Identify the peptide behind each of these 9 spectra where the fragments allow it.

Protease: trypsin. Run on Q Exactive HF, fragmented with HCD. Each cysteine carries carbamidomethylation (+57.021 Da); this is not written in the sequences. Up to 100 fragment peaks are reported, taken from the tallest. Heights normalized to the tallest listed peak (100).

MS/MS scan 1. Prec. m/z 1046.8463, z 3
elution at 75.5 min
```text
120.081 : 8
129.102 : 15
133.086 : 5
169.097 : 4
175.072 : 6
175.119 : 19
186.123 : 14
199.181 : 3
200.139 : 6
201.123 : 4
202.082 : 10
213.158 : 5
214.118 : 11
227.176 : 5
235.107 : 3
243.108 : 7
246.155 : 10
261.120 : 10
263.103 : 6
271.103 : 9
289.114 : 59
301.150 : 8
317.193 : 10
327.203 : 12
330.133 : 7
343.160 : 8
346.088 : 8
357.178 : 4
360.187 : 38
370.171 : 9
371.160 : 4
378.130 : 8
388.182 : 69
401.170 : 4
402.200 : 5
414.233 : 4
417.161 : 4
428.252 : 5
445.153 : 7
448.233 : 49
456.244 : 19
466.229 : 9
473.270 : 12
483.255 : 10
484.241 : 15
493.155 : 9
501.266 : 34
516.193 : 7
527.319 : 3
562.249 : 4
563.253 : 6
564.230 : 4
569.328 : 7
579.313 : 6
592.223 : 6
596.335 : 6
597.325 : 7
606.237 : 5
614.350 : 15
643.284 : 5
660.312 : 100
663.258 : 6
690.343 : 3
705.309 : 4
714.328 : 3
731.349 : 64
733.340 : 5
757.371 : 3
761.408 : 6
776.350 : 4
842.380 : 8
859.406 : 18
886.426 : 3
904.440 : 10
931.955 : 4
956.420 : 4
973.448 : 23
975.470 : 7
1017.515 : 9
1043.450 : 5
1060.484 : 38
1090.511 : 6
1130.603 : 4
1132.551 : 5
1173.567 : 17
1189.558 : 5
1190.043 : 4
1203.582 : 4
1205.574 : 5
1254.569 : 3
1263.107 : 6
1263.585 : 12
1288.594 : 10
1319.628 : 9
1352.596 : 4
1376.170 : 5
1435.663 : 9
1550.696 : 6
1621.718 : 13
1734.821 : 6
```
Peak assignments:
175.119 → y1+ +R
246.155 → y2+ +A
317.193 → y3+ +A
448.233 → y4+ +M
563.253 → y5+ +D
660.312 → y6+ +P
731.349 → y7+ +A
859.406 → y8+ +Q
973.448 → y9+ +N
1060.484 → y10+ +S
1173.567 → y11+ +L
1288.594 → y12+ +D
1435.663 → y13+ +F
1550.696 → y14+ +D
1621.718 → y15+ +A
1734.821 → y16+ +I
931.955 → y17++ +K
1189.558 → y22++
1319.628 → y24++ +LF
1376.170 → y25++ +L
175.072 → b2+ +SS
289.114 → b3+ +N
388.182 → b4+ +V
501.266 → b5+ +L
614.350 → b6+ +L
1205.574 → b11+
643.284 → y6-NH3+
714.328 → y7-NH3+
842.380 → y8-NH3+
956.420 → y9-NH3+
1043.450 → y10-NH3+
1254.569 → y23-NH3++
271.103 → b3-H2O+
370.171 → b4-H2O+
371.160 → b4-NH3+
483.255 → b5-H2O+
484.241 → b5-NH3+
596.335 → b6-H2O+
597.325 → b6-NH3+
261.120 → a3+
360.187 → a4+
473.270 → a5+
169.097 → int. AP
186.123 → int. NV-CO
199.181 → int. LL-CO
200.139 → int. AK
201.123 → int. LS
202.082 → int. SN
213.158 → int. VL
214.118 → int. NV
227.176 → int. LL
235.107 → int. FD-CO
243.108 → int. NQ
263.103 → int. FD
301.150 → int. SNV
327.203 → int. NVL
346.088 → int. DDD
378.130 → int. FDD
414.233 → int. SNVL
428.252 → int. KIAD
445.153 → int. DDDV
493.155 → int. FDDD
120.081 → imm. F
Proposed peptide: SSNVLLFDDDVAKIADFDLSNQAPDMAAR, 0.90
Share of listed intensity explained: 80%
Measured neutral mass: 3137.517 Da

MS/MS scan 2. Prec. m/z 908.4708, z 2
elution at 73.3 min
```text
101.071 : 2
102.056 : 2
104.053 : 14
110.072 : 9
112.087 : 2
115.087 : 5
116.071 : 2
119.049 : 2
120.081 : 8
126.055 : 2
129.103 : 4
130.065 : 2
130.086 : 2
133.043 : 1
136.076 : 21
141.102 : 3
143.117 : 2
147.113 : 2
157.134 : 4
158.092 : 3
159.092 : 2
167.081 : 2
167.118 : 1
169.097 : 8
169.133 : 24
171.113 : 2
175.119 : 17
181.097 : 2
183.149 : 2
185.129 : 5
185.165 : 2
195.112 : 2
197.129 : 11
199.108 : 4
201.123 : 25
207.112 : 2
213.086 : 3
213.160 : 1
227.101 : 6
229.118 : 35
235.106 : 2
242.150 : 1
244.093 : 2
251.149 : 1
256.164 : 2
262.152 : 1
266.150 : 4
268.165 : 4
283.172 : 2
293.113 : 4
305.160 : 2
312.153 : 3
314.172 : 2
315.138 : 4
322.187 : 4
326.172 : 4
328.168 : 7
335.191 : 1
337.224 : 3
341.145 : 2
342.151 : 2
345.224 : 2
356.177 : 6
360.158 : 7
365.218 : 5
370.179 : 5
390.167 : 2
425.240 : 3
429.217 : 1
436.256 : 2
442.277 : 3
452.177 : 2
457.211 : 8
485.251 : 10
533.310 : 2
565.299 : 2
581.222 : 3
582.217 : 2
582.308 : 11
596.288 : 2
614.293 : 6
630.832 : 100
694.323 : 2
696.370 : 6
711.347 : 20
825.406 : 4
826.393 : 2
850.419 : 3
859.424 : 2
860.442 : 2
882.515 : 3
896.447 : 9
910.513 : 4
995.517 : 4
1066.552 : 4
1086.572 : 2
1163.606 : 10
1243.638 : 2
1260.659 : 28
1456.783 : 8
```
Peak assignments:
175.119 → y1+ +R
345.224 → y3+ +GL
696.370 → y6+ +YST
825.406 → y7+ +E
896.447 → y8+ +A
995.517 → y9+ +V
1066.552 → y10+ +A
1163.606 → y11+ +P
582.308 → y11++
1260.659 → y12+ +P
630.832 → y12++
1456.783 → y14+ +PV
229.118 → b2+ +DL
360.158 → b3+ +M
457.211 → b4+ +P
158.092 → y1-NH3+
1243.638 → y12-NH3+
342.151 → b3-H2O+
201.123 → a2+
429.217 → a4+
141.102 → int. PA-CO
143.117 → int. AV-CO
167.118 → int. PP-CO
169.097 → int. PA
169.133 → int. PV-CO
171.113 → int. AV
195.112 → int. PP
197.129 → int. PV
242.150 → int. AVA
266.150 → int. PPA
268.165 → int. PAV
293.113 → int. EY
328.168 → int. MPV
365.218 → int. VPPA
436.256 → int. PPAVA
565.299 → int. PPAVAE
102.056 → imm. E
104.053 → imm. M
112.087 → imm. R-NH3
136.076 → imm. Y
Proposed peptide: DLMPVPPAVAEYSTGLR, 0.99
Share of listed intensity explained: 68%
Measured neutral mass: 1814.927 Da

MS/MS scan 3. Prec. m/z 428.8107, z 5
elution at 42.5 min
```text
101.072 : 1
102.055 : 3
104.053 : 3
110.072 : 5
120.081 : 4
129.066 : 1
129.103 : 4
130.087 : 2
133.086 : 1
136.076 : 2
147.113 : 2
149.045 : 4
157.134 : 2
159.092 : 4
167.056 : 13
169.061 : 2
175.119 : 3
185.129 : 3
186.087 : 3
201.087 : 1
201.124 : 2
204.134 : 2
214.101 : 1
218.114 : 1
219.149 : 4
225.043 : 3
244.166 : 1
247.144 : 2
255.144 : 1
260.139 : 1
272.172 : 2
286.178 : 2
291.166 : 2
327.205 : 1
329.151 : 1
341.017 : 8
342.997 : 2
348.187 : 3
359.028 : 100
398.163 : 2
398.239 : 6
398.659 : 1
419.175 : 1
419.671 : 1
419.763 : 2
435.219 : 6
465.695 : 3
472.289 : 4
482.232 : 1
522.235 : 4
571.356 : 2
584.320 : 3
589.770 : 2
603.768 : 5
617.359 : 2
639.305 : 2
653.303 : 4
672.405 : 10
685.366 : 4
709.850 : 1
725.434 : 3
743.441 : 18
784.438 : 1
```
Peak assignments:
147.113 → y1+ +K
204.134 → y2+ +G
291.166 → y3+ +S
348.187 → y4+ +G
435.219 → y5+ +S
218.114 → y5++
465.695 → b8++
522.235 → b9++ +I
603.768 → b10++ +Y
653.303 → b11++ +V
709.850 → b12++ +L
129.103 → y1-H2O+
130.087 → y1-NH3+
104.053 → imm. M
110.072 → imm. H
136.076 → imm. Y
Proposed peptide: STTNHDHHIYVLMGVSGSGK, 0.99
Share of listed intensity explained: 17%
Measured neutral mass: 2139.017 Da

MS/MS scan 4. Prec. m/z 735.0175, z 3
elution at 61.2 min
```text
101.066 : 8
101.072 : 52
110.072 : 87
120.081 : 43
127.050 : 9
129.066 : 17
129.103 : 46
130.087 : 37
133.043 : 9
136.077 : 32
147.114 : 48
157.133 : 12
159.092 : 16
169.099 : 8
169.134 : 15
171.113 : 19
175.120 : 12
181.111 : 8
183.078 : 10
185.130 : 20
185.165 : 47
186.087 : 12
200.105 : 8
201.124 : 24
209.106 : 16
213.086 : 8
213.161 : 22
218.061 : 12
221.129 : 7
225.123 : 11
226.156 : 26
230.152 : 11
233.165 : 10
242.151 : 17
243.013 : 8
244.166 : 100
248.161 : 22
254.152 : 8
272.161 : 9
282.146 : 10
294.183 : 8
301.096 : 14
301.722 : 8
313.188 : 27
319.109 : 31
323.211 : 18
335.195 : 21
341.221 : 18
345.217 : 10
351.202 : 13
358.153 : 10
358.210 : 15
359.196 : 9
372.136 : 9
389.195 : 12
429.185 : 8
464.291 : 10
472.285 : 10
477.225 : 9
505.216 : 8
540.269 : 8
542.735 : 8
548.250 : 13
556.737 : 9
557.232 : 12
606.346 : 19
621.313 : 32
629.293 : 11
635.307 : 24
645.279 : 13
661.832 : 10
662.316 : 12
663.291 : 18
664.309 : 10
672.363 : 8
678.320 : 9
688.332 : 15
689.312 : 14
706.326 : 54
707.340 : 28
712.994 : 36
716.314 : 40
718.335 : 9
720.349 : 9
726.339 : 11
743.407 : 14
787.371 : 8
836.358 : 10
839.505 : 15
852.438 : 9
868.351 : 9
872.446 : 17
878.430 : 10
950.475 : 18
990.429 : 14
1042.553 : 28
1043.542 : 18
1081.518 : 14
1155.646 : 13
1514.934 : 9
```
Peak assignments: -
Proposed peptide: no reliable match
Measured neutral mass: 2202.031 Da

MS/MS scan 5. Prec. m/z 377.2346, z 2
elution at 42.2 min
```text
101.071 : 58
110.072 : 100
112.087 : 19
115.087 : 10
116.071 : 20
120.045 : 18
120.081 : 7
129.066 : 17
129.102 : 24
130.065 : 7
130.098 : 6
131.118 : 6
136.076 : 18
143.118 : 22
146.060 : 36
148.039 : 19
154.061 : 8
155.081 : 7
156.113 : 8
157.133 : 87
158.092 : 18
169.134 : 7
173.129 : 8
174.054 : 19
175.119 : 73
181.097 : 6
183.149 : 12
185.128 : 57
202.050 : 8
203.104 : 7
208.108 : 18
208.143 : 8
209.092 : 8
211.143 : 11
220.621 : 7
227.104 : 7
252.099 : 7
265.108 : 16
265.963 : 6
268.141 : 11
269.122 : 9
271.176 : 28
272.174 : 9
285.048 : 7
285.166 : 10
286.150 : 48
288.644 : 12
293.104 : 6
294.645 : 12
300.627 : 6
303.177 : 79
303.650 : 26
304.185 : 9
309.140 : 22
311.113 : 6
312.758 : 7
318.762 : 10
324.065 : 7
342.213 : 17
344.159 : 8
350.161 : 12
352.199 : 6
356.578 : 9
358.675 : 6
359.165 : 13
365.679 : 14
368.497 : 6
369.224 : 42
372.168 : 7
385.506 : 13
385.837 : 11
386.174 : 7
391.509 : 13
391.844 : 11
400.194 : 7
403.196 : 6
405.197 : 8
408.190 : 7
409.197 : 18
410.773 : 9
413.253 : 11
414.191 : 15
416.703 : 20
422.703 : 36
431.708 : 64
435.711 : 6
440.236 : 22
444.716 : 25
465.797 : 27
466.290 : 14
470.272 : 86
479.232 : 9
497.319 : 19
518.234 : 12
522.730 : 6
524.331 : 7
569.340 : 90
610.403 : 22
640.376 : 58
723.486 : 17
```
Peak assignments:
175.119 → y1+ +R
272.174 → y2+ +P
369.224 → y3+ +P
569.340 → y5+ +IS
640.376 → y6+ +A
185.128 → b2+ +LA
158.092 → y1-NH3+
352.199 → y3-NH3+
157.133 → a2+
112.087 → imm. R-NH3
Proposed peptide: LAISPPR, 0.50
Measured neutral mass: 752.455 Da

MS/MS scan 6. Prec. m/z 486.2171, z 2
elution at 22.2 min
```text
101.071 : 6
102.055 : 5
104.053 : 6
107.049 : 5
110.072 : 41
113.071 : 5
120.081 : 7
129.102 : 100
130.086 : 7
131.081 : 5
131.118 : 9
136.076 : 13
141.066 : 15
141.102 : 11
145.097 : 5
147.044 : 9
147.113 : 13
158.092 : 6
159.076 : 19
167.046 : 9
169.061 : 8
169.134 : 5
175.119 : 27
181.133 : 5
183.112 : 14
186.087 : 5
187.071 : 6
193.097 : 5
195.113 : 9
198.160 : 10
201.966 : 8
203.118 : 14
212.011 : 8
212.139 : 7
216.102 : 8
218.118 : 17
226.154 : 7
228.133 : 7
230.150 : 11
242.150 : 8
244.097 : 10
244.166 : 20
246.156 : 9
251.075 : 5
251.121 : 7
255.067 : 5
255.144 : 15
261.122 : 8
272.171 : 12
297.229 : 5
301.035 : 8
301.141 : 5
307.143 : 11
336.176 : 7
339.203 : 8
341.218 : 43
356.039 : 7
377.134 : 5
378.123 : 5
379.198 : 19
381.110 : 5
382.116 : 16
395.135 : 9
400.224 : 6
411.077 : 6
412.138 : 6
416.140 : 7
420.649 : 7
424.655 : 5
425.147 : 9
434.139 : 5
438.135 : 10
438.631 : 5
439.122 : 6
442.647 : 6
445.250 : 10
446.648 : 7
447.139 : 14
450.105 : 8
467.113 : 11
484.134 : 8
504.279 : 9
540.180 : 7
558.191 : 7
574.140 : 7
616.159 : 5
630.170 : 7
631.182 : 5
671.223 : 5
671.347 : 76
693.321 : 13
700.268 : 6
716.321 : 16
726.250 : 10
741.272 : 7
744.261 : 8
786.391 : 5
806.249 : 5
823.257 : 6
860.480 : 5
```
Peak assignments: -
Proposed peptide: no reliable match
Measured neutral mass: 970.420 Da

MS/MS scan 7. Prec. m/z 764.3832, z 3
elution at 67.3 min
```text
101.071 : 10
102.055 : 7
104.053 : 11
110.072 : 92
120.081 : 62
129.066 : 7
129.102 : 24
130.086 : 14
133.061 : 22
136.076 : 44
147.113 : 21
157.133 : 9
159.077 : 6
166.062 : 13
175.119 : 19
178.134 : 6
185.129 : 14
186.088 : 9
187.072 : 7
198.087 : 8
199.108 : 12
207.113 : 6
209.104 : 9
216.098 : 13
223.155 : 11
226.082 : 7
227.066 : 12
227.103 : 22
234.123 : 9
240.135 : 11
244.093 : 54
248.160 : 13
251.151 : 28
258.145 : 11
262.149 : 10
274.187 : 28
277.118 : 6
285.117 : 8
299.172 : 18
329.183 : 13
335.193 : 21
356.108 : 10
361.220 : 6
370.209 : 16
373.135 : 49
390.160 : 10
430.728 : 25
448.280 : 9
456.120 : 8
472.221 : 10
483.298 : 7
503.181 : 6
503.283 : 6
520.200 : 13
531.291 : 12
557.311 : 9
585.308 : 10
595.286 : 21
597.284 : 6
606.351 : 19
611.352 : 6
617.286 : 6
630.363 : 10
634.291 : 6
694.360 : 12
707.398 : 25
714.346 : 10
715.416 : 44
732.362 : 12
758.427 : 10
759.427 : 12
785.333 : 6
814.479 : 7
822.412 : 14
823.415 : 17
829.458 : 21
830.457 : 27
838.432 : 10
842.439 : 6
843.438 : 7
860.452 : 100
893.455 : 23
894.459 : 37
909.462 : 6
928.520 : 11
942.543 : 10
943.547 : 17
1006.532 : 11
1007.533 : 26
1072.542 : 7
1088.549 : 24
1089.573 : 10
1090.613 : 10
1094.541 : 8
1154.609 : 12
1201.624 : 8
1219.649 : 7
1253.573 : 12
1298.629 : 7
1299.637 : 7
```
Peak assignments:
147.113 → y1+ +K
503.283 → y4+ +NIE
860.452 → y7+ +PPY
430.728 → y7++
185.129 → b2+ +LA
299.172 → b3+ +N
370.209 → b4+ +A
483.298 → b5+ +L
611.352 → b6+ +Q
129.102 → y1-H2O+
130.086 → y1-NH3+
258.145 → y2-H2O+
842.439 → y7-H2O+
157.133 → a2+
472.221 → int. PPYN
585.308 → int. PPYNI
714.346 → int. PPYNIE
101.071 → imm. Q
102.055 → imm. E
120.081 → imm. F
136.076 → imm. Y
843.438 → y7-H2O+ iso1
Proposed peptide: LANALQNAGESQSFPPYNIEK, 0.99
Share of listed intensity explained: 27%
Measured neutral mass: 2290.128 Da

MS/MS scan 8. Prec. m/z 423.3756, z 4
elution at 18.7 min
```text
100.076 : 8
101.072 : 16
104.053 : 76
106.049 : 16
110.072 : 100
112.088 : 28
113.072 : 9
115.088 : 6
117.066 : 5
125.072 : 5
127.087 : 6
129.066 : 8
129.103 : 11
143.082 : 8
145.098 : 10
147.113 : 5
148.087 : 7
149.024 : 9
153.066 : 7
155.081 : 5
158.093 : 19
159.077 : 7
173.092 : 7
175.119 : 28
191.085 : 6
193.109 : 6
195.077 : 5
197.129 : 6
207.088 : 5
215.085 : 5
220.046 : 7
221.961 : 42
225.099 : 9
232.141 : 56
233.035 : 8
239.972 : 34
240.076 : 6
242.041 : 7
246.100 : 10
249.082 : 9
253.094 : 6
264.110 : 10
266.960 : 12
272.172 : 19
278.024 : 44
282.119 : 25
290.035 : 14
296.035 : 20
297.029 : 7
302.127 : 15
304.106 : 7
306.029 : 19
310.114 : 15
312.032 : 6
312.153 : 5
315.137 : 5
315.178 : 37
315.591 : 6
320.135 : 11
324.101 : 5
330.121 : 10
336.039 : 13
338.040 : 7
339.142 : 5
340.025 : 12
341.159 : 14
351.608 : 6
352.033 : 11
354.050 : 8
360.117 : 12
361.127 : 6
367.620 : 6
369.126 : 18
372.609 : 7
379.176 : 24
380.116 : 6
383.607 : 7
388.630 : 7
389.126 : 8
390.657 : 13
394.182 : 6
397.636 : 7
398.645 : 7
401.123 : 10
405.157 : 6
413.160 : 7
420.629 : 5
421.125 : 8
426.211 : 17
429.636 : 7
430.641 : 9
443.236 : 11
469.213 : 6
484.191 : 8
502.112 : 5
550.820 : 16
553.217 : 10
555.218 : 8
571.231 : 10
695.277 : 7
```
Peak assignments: -
Proposed peptide: not identified
Measured neutral mass: 1689.473 Da

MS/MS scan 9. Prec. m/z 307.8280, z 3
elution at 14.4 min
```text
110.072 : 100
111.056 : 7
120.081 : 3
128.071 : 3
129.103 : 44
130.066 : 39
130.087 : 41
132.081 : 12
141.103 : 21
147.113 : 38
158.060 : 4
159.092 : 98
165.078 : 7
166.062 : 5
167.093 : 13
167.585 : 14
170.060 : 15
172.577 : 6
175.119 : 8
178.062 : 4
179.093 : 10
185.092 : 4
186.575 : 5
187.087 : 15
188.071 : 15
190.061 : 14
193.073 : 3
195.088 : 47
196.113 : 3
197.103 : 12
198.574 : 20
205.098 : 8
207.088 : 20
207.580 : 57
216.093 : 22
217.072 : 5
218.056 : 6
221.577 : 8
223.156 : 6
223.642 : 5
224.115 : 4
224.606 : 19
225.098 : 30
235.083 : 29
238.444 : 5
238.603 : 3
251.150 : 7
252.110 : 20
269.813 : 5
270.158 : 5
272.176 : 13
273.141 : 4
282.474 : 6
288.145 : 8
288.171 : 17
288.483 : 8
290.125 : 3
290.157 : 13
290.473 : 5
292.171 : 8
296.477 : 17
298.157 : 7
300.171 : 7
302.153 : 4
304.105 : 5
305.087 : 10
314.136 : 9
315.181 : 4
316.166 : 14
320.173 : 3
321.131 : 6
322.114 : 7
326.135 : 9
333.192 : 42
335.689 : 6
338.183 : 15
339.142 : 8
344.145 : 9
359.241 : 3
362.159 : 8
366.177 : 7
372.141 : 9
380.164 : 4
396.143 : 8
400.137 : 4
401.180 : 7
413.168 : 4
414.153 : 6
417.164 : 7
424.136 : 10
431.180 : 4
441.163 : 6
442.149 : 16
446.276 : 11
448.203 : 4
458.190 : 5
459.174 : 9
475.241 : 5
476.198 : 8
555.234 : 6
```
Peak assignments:
147.113 → y1+ +K
333.192 → y2+ +W
446.276 → y3+ +L
223.642 → y3++
292.171 → y4++ +H
335.689 → y5++ +S
269.813 → y6+++ +H
252.110 → b2+ +NH
339.142 → b3+ +S
476.198 → b4+ +H
238.603 → b4++
129.103 → y1-H2O+
130.087 → y1-NH3+
315.181 → y2-H2O+
316.166 → y2-NH3+
235.083 → b2-NH3+
321.131 → b3-H2O+
322.114 → b3-NH3+
458.190 → b4-H2O+
459.174 → b4-NH3+
224.115 → a2+
448.203 → a4+
302.153 → parent-NH3+++
320.173 → int. SHL-H2O
338.183 → int. SHL
344.145 → int. HSH-H2O
362.159 → int. HSH
475.241 → int. HSHL
110.072 → imm. H
159.092 → imm. W
Proposed peptide: NHSHLWK, 0.70
Measured neutral mass: 920.462 Da